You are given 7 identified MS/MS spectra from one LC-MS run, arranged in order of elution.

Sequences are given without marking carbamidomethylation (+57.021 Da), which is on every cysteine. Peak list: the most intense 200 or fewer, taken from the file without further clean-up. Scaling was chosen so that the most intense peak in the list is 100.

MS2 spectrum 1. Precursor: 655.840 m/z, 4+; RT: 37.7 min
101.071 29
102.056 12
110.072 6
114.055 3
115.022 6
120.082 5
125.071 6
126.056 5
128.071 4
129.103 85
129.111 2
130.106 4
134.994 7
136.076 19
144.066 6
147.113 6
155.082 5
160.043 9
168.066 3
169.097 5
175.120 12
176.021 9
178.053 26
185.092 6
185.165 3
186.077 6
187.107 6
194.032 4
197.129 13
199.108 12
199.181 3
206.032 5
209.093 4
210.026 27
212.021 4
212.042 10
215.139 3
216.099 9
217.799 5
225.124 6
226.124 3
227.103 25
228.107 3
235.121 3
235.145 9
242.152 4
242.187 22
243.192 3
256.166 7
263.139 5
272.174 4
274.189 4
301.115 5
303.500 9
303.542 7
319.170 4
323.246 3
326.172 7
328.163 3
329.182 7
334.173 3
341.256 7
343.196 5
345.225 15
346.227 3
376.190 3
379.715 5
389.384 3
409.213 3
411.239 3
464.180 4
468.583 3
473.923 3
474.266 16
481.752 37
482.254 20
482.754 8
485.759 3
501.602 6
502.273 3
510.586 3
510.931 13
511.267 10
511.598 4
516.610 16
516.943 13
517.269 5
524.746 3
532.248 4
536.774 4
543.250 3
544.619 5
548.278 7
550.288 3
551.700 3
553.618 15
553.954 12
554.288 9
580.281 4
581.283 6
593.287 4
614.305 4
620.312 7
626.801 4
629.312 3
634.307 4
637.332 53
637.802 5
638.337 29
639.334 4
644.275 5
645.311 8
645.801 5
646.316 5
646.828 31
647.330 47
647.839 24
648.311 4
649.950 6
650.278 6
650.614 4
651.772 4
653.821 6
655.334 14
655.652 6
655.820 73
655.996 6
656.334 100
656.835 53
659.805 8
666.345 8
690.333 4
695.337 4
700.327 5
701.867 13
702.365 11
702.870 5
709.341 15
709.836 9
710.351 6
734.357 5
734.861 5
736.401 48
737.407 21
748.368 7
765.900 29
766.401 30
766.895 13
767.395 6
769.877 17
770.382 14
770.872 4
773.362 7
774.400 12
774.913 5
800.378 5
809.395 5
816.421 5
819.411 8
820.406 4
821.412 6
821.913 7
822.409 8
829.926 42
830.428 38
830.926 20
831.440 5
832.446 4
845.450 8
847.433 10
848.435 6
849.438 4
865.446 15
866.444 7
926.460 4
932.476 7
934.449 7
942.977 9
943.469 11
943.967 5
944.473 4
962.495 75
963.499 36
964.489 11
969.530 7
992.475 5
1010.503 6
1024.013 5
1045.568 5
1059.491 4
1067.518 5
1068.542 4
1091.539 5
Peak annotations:
* 345.225 = y(3) +LRG
* 474.266 = y(4) +E
* 637.332 = y(5) +Y
* 319.170 = y(5)²⁺
* 736.401 = y(6) +V
* 865.446 = y(7) +E
* 962.495 = y(8) +P
* 481.752 = y(8)²⁺
* 242.187 = b(2) +LK
* 341.256 = b(3) +V
* 969.530 = b(9)
* 666.345 = b(12)²⁺ +PHQ
* 701.867 = b(13)²⁺ +A
* 765.900 = b(14)²⁺ +Q
* 510.931 = b(14)³⁺
* 829.926 = b(15)²⁺ +Q
* 553.618 = b(15)³⁺
* 942.977 = b(17)²⁺ +PE
* 620.312 = y(5)-NH3
* 847.433 = y(7)-H2O
* 536.774 = y(9)-H2O²⁺
* 323.246 = b(3)-H2O
* 821.412 = b(15)-NH3²⁺
* 934.449 = b(17)-NH3²⁺
* 326.172 = int PEV
* 328.163 = int QAQ
* 690.333 = int PHQAQQ
* 101.071 = imm Q
* 102.056 = imm E
* 110.072 = imm H
* 136.076 = imm Y
* 243.192 = b(2) iso1
* 346.227 = y(3) iso1
* 482.254 = y(8)²⁺ iso1
* 482.754 = y(8)²⁺ iso2
* 511.267 = b(14)³⁺ iso1
* 511.598 = b(14)³⁺ iso2
* 553.954 = b(15)³⁺ iso1
* 554.288 = b(15)³⁺ iso2
* 638.337 = y(5) iso1
* 639.334 = y(5) iso2
* 702.365 = b(13)²⁺ iso1
* 702.870 = b(13)²⁺ iso2
* 737.407 = y(6) iso1
* 766.401 = b(14)²⁺ iso1
* 821.913 = b(15)-NH3²⁺ iso1
* 822.409 = b(15)-NH3²⁺ iso2
* 830.428 = b(15)²⁺ iso1
* 830.926 = b(15)²⁺ iso2
* 848.435 = y(7)-H2O iso1
* 849.438 = y(7)-H2O iso2
* 866.444 = y(7) iso1
* 963.499 = y(8) iso1
Peptide call: LKVYAGAEHPHQAQQPEVYELRG (very high, 99%)

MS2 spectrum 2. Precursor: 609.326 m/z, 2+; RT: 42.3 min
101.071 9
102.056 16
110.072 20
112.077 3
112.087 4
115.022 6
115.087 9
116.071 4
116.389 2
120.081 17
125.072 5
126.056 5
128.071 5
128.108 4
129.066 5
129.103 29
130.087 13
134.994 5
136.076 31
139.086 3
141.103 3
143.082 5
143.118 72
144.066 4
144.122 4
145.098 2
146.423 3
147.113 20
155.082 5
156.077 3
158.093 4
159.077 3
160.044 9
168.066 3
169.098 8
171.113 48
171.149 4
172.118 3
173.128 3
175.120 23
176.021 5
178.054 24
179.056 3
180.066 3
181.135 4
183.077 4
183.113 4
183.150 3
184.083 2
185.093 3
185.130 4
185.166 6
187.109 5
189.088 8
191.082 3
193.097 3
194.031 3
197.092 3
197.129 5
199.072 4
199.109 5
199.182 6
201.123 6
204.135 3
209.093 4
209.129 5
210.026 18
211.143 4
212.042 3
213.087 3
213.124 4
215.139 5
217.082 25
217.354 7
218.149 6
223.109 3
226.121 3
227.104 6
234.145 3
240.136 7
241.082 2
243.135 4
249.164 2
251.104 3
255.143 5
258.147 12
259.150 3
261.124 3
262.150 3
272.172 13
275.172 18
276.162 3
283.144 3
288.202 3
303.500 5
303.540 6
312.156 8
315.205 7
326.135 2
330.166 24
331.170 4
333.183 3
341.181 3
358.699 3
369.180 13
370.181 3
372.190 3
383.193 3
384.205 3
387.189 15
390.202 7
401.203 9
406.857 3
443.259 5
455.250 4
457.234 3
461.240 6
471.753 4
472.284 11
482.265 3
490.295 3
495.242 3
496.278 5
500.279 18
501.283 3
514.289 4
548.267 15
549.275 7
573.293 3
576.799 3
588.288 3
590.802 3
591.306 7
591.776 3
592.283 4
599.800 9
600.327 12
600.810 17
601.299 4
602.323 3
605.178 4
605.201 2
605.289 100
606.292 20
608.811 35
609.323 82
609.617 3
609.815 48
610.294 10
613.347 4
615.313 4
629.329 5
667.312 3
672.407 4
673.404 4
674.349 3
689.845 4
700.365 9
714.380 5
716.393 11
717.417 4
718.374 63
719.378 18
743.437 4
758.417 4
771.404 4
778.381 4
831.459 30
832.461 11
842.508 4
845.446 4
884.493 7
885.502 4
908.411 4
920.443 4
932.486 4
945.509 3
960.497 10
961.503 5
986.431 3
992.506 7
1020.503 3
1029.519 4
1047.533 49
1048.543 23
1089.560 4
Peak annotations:
* 147.113 = y(1) +K
* 218.149 = y(2) +A
* 275.172 = y(3) +G
* 390.202 = y(4) +D
* 461.240 = y(5) +A
* 548.267 = y(6) +S
* 605.289 = y(7) +G
* 718.374 = y(8) +L
* 831.459 = y(9) +L
* 960.497 = y(10) +E
* 1047.533 = y(11) +S
* 171.113 = b(2) +AV
* 258.147 = b(3) +S
* 387.189 = b(4) +E
* 500.279 = b(5) +L
* 129.103 = y(1)-H2O
* 130.087 = y(1)-NH3
* 201.123 = y(2)-NH3
* 372.190 = y(4)-H2O
* 700.365 = y(8)-H2O
* 471.753 = y(10)-H2O²⁺
* 1029.519 = y(11)-H2O
* 240.136 = b(3)-H2O
* 369.180 = b(4)-H2O
* 482.265 = b(5)-H2O
* 143.118 = a(2)
* 600.810 = parent-NH3²⁺
* 609.323 = parent²⁺
* 101.071 = int GA-CO
* 129.066 = int GA
* 159.077 = int SA
* 169.098 = int VS-H2O
* 187.109 = int VS
* 189.088 = int SE-CO
* 199.072 = int SE-H2O
* 215.139 = int EL-CO
* 217.082 = int SE
* 243.135 = int EL
* 312.156 = int SEL-H2O
* 330.166 = int SEL
* 102.056 = imm E
* 144.122 = a(2) iso1
* 172.118 = b(2) iso1
* 259.150 = b(3) iso1
* 331.170 = int SEL iso1
* 370.181 = b(4)-H2O iso1
* 501.283 = b(5) iso1
* 549.275 = y(6) iso1
* 606.292 = y(7) iso1
* 719.378 = y(8) iso1
* 832.461 = y(9) iso1
* 961.503 = y(10) iso1
* 1048.543 = y(11) iso1
Peptide call: AVSELLGSADGAK (very high, 99%)

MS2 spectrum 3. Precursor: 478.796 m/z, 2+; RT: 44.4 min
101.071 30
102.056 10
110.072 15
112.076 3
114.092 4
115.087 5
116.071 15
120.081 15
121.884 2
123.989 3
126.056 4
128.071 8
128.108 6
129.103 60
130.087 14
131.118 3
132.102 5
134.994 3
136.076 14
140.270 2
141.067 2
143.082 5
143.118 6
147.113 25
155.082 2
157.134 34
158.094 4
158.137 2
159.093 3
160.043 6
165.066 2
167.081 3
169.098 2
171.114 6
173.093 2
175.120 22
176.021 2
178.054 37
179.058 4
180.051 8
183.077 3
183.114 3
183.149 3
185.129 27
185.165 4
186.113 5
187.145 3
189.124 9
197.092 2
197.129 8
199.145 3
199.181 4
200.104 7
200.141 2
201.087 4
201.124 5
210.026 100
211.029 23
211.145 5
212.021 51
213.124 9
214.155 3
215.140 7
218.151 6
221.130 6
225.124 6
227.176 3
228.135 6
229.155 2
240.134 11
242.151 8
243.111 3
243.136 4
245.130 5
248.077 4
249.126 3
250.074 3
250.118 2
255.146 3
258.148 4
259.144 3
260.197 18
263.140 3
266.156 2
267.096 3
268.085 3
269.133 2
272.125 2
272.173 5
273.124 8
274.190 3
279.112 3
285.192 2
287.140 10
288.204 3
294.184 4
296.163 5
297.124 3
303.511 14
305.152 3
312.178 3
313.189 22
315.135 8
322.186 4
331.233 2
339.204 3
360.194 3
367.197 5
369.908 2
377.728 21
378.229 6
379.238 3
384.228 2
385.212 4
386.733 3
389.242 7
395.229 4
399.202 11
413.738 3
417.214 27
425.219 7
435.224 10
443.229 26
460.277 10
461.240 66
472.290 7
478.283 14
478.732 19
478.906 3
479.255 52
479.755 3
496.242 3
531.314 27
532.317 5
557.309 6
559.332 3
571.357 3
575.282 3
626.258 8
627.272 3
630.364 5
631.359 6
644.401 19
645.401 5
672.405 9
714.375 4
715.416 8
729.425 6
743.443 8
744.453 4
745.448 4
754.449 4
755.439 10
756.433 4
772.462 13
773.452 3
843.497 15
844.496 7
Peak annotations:
* 132.102 = y(1) +L
* 260.197 = y(2) +K
* 389.242 = y(3) +E
* 460.277 = y(4) +A
* 531.314 = y(5) +A
* 644.401 = y(6) +L
* 772.462 = y(7) +Q
* 386.733 = y(7)²⁺
* 843.497 = y(8) +A
* 185.129 = b(2) +LA
* 313.189 = b(3) +Q
* 114.092 = y(1)-H2O
* 754.449 = y(7)-H2O
* 755.439 = y(7)-NH3
* 377.728 = y(7)-H2O²⁺
* 413.738 = y(8)-NH3²⁺
* 296.163 = b(3)-NH3
* 157.134 = a(2)
* 285.192 = a(3)
* 272.125 = int AAE
* 384.228 = int AQLA
* 385.212 = int LAAE
* 101.071 = imm Q
* 102.056 = imm E
* 158.137 = a(2) iso1
* 378.229 = y(7)-H2O²⁺ iso1
* 532.317 = y(5) iso1
* 645.401 = y(6) iso1
* 844.496 = y(8) iso1
Peptide call: LAQLAAEKL (very high, 99%)

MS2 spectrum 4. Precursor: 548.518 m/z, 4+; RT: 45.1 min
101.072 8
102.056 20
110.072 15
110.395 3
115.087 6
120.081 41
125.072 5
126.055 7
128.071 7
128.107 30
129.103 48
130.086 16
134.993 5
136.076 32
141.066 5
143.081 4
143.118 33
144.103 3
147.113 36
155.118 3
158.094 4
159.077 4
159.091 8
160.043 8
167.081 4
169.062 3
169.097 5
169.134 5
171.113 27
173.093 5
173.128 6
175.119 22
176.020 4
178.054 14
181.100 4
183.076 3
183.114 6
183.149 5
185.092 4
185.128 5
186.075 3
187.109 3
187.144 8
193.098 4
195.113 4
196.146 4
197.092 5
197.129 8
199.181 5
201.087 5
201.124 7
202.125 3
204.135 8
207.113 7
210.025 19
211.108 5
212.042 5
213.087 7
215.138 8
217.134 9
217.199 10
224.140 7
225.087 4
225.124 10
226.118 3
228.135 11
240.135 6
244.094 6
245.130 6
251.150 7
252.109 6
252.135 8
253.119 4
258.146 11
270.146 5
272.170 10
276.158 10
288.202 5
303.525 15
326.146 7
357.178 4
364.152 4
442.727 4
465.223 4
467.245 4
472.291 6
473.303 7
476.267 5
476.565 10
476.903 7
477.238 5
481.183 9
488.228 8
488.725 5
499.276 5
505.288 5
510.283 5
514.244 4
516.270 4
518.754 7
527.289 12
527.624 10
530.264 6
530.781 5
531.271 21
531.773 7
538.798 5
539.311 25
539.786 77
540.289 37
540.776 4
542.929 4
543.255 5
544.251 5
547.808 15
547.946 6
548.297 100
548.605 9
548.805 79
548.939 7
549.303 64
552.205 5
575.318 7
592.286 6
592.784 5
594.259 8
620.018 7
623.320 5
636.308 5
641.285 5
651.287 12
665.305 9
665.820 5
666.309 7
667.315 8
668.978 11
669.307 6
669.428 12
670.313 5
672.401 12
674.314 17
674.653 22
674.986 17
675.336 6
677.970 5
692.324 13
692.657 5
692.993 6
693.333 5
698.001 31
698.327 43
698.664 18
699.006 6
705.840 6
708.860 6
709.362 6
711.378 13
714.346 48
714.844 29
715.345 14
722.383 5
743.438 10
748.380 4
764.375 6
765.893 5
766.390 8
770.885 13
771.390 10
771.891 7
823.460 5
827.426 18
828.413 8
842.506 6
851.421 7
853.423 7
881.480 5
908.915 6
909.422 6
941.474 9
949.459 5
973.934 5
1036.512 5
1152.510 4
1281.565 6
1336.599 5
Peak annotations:
* 147.113 = y(1) +K
* 276.158 = y(2) +E
* 476.267 = y(4) +TV
* 949.459 = y(8)
* 1036.512 = y(9) +S
* 518.754 = y(9)²⁺
* 592.286 = y(10)²⁺ +F
* 665.820 = y(11)²⁺ +F
* 714.346 = y(12)²⁺ +P
* 476.565 = y(12)³⁺
* 770.885 = y(13)²⁺ +L
* 636.308 = y(16)³⁺ +DNH
* 674.314 = y(17)³⁺ +N
* 698.001 = y(18)³⁺ +A
* 171.113 = b(2) +VA
* 651.287 = b(6)
* 326.146 = b(6)²⁺
* 764.375 = b(7) +L
* 665.305 = b(12)²⁺
* 908.915 = b(16)²⁺
* 129.103 = y(1)-H2O
* 130.086 = y(1)-NH3
* 258.146 = y(2)-H2O
* 705.840 = y(12)-NH3²⁺
* 143.118 = a(2)
* 544.251 = parent-NH3⁴⁺
* 481.183 = int NDNH
* 102.056 = imm E
* 110.072 = imm H
* 120.081 = imm F
* 476.903 = y(12)³⁺ iso1
* 477.238 = y(12)³⁺ iso2
* 592.784 = y(10)²⁺ iso1
* 674.653 = y(17)³⁺ iso1
* 674.986 = y(17)³⁺ iso2
* 714.844 = y(12)²⁺ iso1
* 715.345 = y(12)²⁺ iso2
* 771.390 = y(13)²⁺ iso1
* 771.891 = y(13)²⁺ iso2
* 909.422 = b(16)²⁺ iso1
Peptide call: VANDNHLPFFSSDRDTVEK (very high, 99%)

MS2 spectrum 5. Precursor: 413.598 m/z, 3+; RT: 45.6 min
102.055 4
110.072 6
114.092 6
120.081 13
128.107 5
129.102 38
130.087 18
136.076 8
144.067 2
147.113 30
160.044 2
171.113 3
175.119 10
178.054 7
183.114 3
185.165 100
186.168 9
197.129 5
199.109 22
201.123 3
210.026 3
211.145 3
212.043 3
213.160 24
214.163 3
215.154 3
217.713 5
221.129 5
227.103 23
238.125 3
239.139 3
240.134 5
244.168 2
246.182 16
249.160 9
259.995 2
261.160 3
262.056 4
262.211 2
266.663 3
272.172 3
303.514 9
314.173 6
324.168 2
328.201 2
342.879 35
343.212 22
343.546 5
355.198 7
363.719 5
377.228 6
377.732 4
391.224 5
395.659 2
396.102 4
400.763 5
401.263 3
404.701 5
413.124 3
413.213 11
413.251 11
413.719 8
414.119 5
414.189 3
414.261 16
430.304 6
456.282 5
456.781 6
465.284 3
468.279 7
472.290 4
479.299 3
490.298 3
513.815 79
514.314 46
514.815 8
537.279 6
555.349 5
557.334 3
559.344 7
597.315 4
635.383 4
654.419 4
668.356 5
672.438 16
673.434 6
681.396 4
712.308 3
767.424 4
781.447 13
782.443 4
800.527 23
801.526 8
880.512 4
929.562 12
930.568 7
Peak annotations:
* 147.113 = y(1) +K
* 246.182 = y(2) +V
* 430.304 = y(4) +AI
* 559.344 = y(5) +E
* 672.438 = y(6) +I
* 800.527 = y(7) +K
* 400.763 = y(7)²⁺
* 929.562 = y(8) +E
* 465.284 = y(8)²⁺
* 513.815 = y(9)²⁺ +P
* 342.879 = y(9)³⁺
* 213.160 = b(2) +LV
* 880.512 = b(8)
* 129.102 = y(1)-H2O
* 130.087 = y(1)-NH3
* 654.419 = y(6)-H2O
* 328.201 = y(6)-NH3²⁺
* 456.282 = y(8)-H2O²⁺
* 456.781 = y(8)-NH3²⁺
* 185.165 = a(2)
* 197.129 = int VP
* 199.109 = int PE-CO
* 227.103 = int PE
* 314.173 = int IEA
* 355.198 = int PEK
* 468.279 = int PEKI
* 102.055 = imm E
* 186.168 = a(2) iso1
* 214.163 = b(2) iso1
* 343.212 = y(9)³⁺ iso1
* 343.546 = y(9)³⁺ iso2
* 401.263 = y(7)²⁺ iso1
* 514.314 = y(9)²⁺ iso1
* 514.815 = y(9)²⁺ iso2
* 801.526 = y(7) iso1
* 930.568 = y(8) iso1
Peptide call: LVPEKIEAIVK (very high, 99%)

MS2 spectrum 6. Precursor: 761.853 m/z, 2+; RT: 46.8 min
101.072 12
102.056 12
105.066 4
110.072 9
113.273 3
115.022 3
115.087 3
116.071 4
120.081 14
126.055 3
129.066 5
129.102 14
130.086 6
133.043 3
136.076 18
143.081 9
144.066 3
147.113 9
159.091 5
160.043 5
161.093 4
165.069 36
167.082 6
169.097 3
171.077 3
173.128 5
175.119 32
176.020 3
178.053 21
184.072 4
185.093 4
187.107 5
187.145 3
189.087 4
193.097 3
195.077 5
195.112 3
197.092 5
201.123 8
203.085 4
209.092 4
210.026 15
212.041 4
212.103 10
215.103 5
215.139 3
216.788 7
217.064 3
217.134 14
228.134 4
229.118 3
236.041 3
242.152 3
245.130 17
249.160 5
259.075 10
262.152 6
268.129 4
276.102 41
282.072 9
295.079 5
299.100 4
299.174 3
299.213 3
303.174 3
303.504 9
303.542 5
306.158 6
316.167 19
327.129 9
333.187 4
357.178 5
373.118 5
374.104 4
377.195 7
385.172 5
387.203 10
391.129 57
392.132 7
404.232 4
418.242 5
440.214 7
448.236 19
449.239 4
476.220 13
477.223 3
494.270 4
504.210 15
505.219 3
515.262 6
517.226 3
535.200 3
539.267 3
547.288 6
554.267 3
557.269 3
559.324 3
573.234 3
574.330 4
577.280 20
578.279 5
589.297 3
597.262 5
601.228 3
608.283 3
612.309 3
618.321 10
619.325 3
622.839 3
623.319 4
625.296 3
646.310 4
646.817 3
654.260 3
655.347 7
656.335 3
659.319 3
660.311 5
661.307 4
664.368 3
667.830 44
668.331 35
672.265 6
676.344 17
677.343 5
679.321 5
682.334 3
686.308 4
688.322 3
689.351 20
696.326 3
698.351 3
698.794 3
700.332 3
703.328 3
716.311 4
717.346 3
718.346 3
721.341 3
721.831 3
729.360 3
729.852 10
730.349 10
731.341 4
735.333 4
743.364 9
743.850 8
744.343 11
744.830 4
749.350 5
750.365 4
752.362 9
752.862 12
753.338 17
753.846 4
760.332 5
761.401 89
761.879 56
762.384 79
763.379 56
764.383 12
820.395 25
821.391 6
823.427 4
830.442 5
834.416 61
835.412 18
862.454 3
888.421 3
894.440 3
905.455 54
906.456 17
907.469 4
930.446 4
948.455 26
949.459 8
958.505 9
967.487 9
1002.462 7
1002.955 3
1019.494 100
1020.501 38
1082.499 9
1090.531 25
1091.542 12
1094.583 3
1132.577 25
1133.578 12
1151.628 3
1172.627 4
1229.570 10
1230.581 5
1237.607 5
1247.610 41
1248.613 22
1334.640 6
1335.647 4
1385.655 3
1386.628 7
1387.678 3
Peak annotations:
* 175.119 = y(1) +R
* 306.158 = y(2) +M
* 377.195 = y(3) +A
* 448.236 = y(4) +A
* 577.280 = y(5) +E
* 676.344 = y(6) +V
* 834.416 = y(8) +AS
* 905.455 = y(9) +A
* 1019.494 = y(10) +N
* 1132.577 = y(11) +L
* 1247.610 = y(12) +D
* 276.102 = b(2) +M[+15.9949]Q
* 391.129 = b(3) +D
* 504.210 = b(4) +L
* 659.319 = y(6)-NH3
* 888.421 = y(9)-NH3
* 1002.462 = y(10)-NH3
* 679.321 = y(13)-H2O²⁺
* 212.103 = b(2)-CH4SO
* 259.075 = b(2)-NH3
* 327.129 = b(3)-CH4SO
* 373.118 = b(3)-H2O
* 374.104 = b(3)-NH3
* 440.214 = b(4)-CH4SO
* 601.228 = b(5)-NH3
* 625.296 = b(6)-CH4SO
* 672.265 = b(6)-NH3
* 476.220 = a(4)
* 729.852 = parent-CH4SO²⁺
* 752.862 = parent-H2O²⁺
* 753.338 = parent-NH3²⁺
* 115.087 = int AA-CO
* 143.081 = int AA
* 169.097 = int SV-H2O
* 187.107 = int SV
* 201.123 = int DL-CO
* 203.085 = int AM
* 228.134 = int LN
* 229.118 = int DL
* 299.174 = int LNA
* 357.178 = int QDL
* 101.072 = imm Q
* 102.056 = imm E
* 392.132 = b(3) iso1
* 449.239 = y(4) iso1
* 477.223 = a(4) iso1
* 505.219 = b(4) iso1
* 578.279 = y(5) iso1
* 677.343 = y(6) iso1
* 730.349 = parent-CH4SO²⁺ iso1
* 753.846 = parent-NH3²⁺ iso1
* 835.412 = y(8) iso1
* 906.456 = y(9) iso1
* 1020.501 = y(10) iso1
* 1133.578 = y(11) iso1
* 1248.613 = y(12) iso1
Peptide call: M[+15.9949]QDLNAASVEAAMR (very high, 99%)

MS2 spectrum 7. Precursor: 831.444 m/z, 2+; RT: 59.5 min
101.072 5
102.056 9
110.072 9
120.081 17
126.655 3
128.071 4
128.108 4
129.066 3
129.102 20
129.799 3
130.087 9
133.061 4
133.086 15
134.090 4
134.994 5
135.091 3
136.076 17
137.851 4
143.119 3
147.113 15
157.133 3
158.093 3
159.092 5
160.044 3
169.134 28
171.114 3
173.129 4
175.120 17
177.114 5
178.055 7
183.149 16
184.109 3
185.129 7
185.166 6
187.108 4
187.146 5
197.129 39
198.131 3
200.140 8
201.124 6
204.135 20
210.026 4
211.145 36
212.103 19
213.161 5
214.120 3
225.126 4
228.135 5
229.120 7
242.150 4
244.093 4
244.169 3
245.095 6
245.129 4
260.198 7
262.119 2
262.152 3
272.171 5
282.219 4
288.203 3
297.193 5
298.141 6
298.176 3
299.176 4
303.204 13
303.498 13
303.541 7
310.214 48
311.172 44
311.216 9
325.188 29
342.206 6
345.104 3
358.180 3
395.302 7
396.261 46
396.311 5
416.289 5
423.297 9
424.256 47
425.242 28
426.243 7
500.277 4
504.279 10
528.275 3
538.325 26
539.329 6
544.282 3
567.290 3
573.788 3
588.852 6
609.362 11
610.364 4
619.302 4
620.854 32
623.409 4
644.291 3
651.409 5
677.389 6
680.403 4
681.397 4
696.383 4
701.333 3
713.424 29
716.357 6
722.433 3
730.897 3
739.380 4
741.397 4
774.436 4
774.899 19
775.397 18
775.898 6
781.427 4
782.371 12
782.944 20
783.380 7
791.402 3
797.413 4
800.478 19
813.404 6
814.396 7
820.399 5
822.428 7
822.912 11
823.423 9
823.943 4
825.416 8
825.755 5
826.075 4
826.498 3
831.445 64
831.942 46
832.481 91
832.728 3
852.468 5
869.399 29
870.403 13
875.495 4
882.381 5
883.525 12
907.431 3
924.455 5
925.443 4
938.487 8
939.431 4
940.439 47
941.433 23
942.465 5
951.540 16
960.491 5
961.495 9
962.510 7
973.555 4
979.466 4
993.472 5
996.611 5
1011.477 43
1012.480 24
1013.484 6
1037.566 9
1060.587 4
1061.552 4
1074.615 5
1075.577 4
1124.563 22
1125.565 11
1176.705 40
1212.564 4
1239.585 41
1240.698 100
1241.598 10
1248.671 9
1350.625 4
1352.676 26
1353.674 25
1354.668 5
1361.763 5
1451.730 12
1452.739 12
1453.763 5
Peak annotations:
* 175.120 = y(1) +R
* 262.152 = y(2) +S
* 504.279 = y(4) +EL
* 619.302 = y(5) +D
* 782.371 = y(6) +Y
* 869.399 = y(7) +S
* 940.439 = y(8) +A
* 1011.477 = y(9) +A
* 1124.563 = y(10) +L
* 1239.585 = y(11) +D
* 1352.676 = y(12) +I
* 1451.730 = y(13) +V
* 774.899 = y(14)²⁺ +P
* 211.145 = b(2) +IP
* 310.214 = b(3) +V
* 423.297 = b(4) +I
* 538.325 = b(5) +D
* 651.409 = b(6) +L
* 158.093 = y(1)-NH3
* 993.472 = y(9)-H2O
* 183.149 = a(2)
* 282.219 = a(3)
* 395.302 = a(4)
* 831.445 = parent²⁺
* 342.206 = int IDL
* 425.242 = int PVID
* 609.362 = int PVIDLA
* 102.056 = imm E
* 136.076 = imm Y
* 311.216 = b(3) iso1
* 426.243 = int PVID iso1
* 539.329 = b(5) iso1
* 610.364 = int PVIDLA iso1
* 775.397 = y(14)²⁺ iso1
* 775.898 = y(14)²⁺ iso2
* 783.380 = y(6) iso1
* 831.942 = parent²⁺ iso1
* 870.403 = y(7) iso1
* 1012.480 = y(9) iso1
* 1013.484 = y(9) iso2
* 1125.565 = y(10) iso1
* 1353.674 = y(12) iso1
* 1354.668 = y(12) iso2
* 1452.739 = y(13) iso1
Peptide call: IPVIDLAASYDELSR (very high, 99%)

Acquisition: The biological material was derived from Cohnella sp. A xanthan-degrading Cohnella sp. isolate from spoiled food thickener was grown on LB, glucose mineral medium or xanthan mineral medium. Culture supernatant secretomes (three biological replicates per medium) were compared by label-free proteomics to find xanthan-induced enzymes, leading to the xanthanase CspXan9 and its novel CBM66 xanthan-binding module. Sample details: strain: 56 VKM B-36720; genome: JAZDQE000000000; material: culture supernatant (secretome); extract: in-gel tryptic digest. Cleavage enzyme: trypsin. MS/MS on Q Exactive HF, fragmentation by HCD.